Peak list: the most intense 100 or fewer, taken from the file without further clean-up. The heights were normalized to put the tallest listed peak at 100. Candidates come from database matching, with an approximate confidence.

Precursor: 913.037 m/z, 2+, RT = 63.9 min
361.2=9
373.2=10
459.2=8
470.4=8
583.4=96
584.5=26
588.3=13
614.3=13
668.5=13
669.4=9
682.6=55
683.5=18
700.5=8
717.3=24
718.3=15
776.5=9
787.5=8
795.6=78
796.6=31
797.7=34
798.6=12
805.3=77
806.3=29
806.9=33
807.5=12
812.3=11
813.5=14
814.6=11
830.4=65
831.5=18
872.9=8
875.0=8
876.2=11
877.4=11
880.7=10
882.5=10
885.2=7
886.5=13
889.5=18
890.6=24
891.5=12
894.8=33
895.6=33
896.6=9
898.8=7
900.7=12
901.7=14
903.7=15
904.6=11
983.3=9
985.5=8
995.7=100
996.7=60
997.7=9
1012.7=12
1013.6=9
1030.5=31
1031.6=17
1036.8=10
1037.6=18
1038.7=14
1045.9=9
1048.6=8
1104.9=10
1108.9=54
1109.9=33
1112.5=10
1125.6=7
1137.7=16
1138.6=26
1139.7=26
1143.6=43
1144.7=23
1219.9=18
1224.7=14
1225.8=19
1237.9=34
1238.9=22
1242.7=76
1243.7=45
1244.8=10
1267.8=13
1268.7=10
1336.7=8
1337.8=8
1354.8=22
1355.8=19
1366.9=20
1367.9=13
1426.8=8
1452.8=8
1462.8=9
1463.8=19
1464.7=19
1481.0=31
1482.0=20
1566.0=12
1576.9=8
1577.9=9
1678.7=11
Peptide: SEKNEEISIIVPIIIK
Estimated confidence: 99%
Formula: C83H145N19O26
Measured neutral mass: 1824.059 Da
Peaks accounted for: 373.2 -> y3, 459.2 -> b4, 583.4 -> y5, 584.5 -> y5 M+1, 588.3 -> b5, 682.6 -> y6, 683.5 -> y6 M+1, 717.3 -> b6, 795.6 -> y7, 796.6 -> y7 M+1, 805.3 -> y14²⁺, 812.3 -> b7-H2O, 813.5 -> b7-NH3, 830.4 -> b7, 831.5 -> b7 M+1, 995.7 -> y9, 996.7 -> y9 M+1, 1030.5 -> b9, 1031.6 -> b9 M+1, 1108.9 -> y10, 1109.9 -> y10 M+1, 1125.6 -> b10-H2O, 1143.6 -> b10, 1144.7 -> b10 M+1, 1219.9 -> y11-H2O, 1224.7 -> b11-H2O, 1237.9 -> y11, 1238.9 -> y11 M+1, 1242.7 -> b11, 1243.7 -> b11 M+1, 1366.9 -> y12, 1367.9 -> y12 M+1, 1452.8 -> b13, 1481.0 -> y13, 1482.0 -> y13 M+1, 1566.0 -> b14

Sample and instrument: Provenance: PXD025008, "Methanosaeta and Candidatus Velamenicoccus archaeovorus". The peptides result from digestion with trypsin. Fragmentation: CID; instrument: LTQ Orbitrap Velos. The fragment scans are low resolution (about ±0.5 m/z).